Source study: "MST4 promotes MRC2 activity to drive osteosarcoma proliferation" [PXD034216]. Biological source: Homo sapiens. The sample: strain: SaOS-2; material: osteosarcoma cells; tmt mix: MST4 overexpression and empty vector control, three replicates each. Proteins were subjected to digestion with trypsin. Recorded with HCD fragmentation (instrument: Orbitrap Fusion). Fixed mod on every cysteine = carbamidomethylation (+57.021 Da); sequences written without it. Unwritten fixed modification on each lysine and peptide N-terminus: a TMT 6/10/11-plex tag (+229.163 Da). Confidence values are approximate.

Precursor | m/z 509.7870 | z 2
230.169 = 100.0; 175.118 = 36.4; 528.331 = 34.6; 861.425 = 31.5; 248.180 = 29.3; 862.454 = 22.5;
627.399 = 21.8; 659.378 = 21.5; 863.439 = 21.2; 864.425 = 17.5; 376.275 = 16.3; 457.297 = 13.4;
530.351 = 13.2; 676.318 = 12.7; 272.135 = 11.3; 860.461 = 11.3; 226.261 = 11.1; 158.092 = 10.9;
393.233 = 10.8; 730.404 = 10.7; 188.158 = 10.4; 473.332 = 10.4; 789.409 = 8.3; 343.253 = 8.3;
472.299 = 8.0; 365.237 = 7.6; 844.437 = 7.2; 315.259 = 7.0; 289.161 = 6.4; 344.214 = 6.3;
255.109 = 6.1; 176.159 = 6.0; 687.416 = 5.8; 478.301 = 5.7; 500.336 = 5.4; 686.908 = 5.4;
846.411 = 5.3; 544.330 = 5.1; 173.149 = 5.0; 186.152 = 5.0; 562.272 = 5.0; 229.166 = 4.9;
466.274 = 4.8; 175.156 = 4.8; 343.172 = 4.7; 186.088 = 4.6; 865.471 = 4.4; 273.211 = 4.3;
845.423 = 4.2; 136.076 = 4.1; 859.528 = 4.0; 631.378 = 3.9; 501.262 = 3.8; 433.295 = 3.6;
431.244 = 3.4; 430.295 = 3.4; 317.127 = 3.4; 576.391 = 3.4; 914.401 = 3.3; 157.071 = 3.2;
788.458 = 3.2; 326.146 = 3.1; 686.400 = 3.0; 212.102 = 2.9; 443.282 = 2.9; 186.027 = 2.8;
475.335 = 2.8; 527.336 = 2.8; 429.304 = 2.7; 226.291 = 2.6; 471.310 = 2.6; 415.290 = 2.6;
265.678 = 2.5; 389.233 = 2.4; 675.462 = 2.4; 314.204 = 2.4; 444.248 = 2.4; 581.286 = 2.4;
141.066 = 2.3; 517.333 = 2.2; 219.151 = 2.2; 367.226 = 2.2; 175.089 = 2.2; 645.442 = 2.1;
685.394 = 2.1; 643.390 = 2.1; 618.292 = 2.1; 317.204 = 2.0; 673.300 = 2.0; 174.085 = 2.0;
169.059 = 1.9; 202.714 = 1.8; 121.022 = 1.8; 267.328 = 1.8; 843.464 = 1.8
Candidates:
  LNAMANR (probable, 95%)
Modifications: only the fixed ones | Calculated mass: 1017.5592 Da | Share of listed intensity explained: 39% | Cleavages seen: 6 of 6 | Order not fixed by the main ion series: none
Marked peaks: [(158.09, "y1-NH3"), (175.12, "y1"), (230.17, "intact tag"), (272.14, "y2-NH3"), (289.16, "y2"), (315.26, "a1"), (317.13, "internal NAM"), (343.17, "y3-NH3"), (343.25, "b1"), (429.30, "a2"), (457.30, "b2"), (500.34, "a3"), (528.33, "b3"), (562.27, "y5"), (631.38, "a4"), (659.38, "b4"), (676.32, "y6"), (730.40, "b5")]